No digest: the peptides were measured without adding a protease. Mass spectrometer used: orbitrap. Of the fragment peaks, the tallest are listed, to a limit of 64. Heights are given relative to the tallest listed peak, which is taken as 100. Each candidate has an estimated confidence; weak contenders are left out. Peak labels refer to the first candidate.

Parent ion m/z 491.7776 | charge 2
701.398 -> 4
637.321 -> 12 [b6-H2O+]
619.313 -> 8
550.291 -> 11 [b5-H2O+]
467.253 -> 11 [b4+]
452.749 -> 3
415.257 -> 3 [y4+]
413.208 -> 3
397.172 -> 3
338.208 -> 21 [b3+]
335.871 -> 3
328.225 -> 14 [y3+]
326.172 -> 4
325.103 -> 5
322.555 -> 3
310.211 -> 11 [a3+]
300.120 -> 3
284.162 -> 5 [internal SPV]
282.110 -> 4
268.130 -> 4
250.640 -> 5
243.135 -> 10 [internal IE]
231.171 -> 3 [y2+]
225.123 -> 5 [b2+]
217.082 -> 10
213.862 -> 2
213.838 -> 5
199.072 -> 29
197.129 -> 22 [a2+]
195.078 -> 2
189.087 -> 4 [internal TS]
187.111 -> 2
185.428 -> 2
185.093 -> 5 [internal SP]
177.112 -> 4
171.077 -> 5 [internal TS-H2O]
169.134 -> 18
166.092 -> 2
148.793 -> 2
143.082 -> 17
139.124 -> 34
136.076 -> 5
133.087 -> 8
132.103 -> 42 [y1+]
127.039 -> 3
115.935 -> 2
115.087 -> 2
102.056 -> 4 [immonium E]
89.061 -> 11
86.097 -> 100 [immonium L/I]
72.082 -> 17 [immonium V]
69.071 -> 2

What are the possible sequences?
[Gln->pyro-Glu]-QLIETSPVL (prob. 0.99)

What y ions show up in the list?
y1, y2, y3 and y4.

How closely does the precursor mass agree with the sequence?
Referenced to the computed m/z of 491.7764, the error is +2.4 ppm.

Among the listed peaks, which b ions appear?
b2, b3 and b4.

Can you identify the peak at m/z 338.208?
m/z 338.208 is identified as b3+, representing the first 3 residues (QLI), charge 1+.